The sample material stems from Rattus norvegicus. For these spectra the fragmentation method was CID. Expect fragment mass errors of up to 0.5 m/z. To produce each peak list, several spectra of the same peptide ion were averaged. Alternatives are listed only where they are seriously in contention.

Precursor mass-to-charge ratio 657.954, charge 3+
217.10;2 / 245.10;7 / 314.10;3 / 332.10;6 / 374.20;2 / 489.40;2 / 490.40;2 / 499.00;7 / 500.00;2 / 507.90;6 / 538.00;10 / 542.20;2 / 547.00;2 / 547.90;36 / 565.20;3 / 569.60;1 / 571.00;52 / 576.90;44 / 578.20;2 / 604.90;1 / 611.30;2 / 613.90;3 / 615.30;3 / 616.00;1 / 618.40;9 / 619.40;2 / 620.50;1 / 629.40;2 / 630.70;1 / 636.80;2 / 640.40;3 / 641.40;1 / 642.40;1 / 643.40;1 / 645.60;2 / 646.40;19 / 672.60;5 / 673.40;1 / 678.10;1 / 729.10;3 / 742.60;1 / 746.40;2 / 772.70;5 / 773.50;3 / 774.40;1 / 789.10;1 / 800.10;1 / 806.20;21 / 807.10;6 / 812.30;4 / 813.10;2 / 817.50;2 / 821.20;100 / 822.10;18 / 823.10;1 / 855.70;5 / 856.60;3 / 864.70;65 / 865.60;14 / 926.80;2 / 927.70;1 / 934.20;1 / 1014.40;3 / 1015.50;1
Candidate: DESPSINHQM[+15.9949]AQEDAQR, 0.99
Elemental formula: C77H122N26O33S
Theoretical neutral mass: 1970.8388 Da
Intensity explained: 60%
Residues the ladder does not order: D1-E2, H8-M10, A15-R17
Peak identities: {"217.10": "a2", "245.10": "b2", "314.10": "b3-H2O", "332.10": "b3", "374.20": "y3", "489.40": "y4", "538.00": "y9-H2O^2", "547.90": "y14^3", "576.90": "y15^3", "611.30": "b6-H2O", "615.30": "y10^2", "618.40": "y5", "619.40": "y5+i", "672.60": "y11^2", "729.10": "y12^2", "746.40": "y6", "772.70": "y13^2", "817.50": "y7", "821.20": "y14^2", "864.70": "y15^2"}